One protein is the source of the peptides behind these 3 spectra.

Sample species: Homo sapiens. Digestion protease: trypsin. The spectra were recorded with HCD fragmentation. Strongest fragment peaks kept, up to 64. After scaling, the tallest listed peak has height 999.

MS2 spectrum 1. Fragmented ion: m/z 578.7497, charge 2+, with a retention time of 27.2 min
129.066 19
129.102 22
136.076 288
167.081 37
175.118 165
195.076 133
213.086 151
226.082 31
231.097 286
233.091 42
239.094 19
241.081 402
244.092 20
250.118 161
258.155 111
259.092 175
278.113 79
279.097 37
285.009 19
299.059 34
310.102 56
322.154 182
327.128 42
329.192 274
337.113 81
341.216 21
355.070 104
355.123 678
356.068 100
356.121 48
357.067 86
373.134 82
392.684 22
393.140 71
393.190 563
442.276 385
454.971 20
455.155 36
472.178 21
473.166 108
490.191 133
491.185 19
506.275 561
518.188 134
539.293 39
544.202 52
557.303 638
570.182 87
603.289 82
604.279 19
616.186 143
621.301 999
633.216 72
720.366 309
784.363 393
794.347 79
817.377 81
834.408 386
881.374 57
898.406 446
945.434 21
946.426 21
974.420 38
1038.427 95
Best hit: EENYDLAM(ox)R
Reliability: 0.99
Other possibilities: none found
Annotated peaks:
m/z 136.076: imm Y
m/z 175.118: y1
m/z 226.082: internal EN-18
m/z 231.097: a2
m/z 241.081: b2-18
m/z 244.092: internal EN
m/z 250.118: internal NY-28
m/z 258.155: y2-64
m/z 259.092: b2
m/z 278.113: internal NY
m/z 279.097: internal YD
m/z 322.154: y2
m/z 329.192: y3-64
m/z 355.123: b3-18
m/z 373.134: b3
m/z 392.684: y6^2
m/z 393.140: internal NYD
m/z 393.190: y3
m/z 442.276: y4-64
m/z 506.275: y4
m/z 518.188: b4-18
m/z 557.303: y5-64
m/z 603.289: y5-18
m/z 604.279: y5-17
m/z 621.301: y5
m/z 633.216: b5-18
m/z 720.366: y6-64
m/z 784.363: y6
m/z 834.408: y7-64
m/z 881.374: y7-17
m/z 898.406: y7

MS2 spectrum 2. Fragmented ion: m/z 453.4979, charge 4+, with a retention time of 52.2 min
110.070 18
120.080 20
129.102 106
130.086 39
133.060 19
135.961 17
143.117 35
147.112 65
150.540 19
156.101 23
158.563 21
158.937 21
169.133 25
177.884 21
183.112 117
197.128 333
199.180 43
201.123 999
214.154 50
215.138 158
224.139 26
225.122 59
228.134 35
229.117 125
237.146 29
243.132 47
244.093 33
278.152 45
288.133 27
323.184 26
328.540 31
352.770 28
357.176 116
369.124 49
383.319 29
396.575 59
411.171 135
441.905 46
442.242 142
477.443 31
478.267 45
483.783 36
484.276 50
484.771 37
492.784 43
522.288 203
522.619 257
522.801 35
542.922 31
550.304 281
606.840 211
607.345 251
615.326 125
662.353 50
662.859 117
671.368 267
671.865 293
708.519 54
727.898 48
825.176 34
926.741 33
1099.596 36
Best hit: DLQLEIDQLKHSLMK
Reliability: 0.99
Other possibilities: none found
Annotated peaks:
m/z 110.070: imm H
m/z 129.102: y1-18
m/z 130.086: y1-17
m/z 147.112: y1
m/z 201.123: a2
m/z 215.138: internal LE-28
m/z 225.122: internal LE-18
m/z 229.117: b2
m/z 243.132: internal LE
m/z 244.093: internal DQ
m/z 278.152: y2
m/z 357.176: b3
m/z 478.267: y4
m/z 483.783: y8-18^2
m/z 484.276: y8-17^2
m/z 492.784: y8^2
m/z 606.840: y10^2
m/z 607.345: y10^2 isotope
m/z 615.326: y5
m/z 662.353: y11-18^2
m/z 727.898: y12^2
m/z 1099.596: y9

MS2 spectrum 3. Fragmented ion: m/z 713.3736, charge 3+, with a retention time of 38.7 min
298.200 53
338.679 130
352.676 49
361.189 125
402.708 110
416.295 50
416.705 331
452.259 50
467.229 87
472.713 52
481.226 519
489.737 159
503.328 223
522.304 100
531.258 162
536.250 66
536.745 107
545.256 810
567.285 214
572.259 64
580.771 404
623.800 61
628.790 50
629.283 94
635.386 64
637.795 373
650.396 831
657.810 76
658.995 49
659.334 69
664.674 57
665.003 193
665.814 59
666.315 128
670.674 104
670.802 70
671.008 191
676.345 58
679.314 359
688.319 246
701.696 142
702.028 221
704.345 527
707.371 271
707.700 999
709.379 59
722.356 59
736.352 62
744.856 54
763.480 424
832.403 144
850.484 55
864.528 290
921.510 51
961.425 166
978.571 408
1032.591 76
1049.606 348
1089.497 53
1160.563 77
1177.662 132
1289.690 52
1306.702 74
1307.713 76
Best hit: (pyro)-QALRDHQEQANTIFSLRK
Reliability: 0.99
Other possibilities: none found
Annotated peaks:
m/z 352.676: b6^2
m/z 416.295: y3
m/z 416.705: b7^2
m/z 452.259: b4
m/z 472.713: b8-17^2
m/z 481.226: b8^2
m/z 503.328: y4
m/z 536.250: b9-18^2
m/z 536.745: b9-17^2
m/z 545.256: b9^2
m/z 567.285: b5
m/z 572.259: b10-17^2
m/z 580.771: b10^2
m/z 628.790: b11-18^2
m/z 629.283: b11-17^2
m/z 637.795: b11^2
m/z 650.396: y5
m/z 676.345: a6
m/z 679.314: b12-18^2
m/z 688.319: b12^2
m/z 704.345: b6
m/z 707.371: precursor-18^3
m/z 707.700: precursor-17^3
m/z 709.379: y12-17^2
m/z 736.352: b13-17^2
m/z 744.856: b13^2
m/z 763.480: y6
m/z 832.403: b7
m/z 864.528: y7
m/z 978.571: y8
m/z 1049.606: y9
m/z 1089.497: b9
m/z 1177.662: y10
m/z 1289.690: y11-17
m/z 1306.702: y11
m/z 1307.713: y11 isotope

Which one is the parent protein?
Caspase recruitment domain-containing protein 9 (CARD9, Q9H257).

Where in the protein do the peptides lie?
EENYDLAMR (180-188), DLQLEIDQLKHSLMK (205-219), QALRDHQEQANTIFSLRK (289-306).

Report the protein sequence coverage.
covered=42; length=536 residues; coverage=8%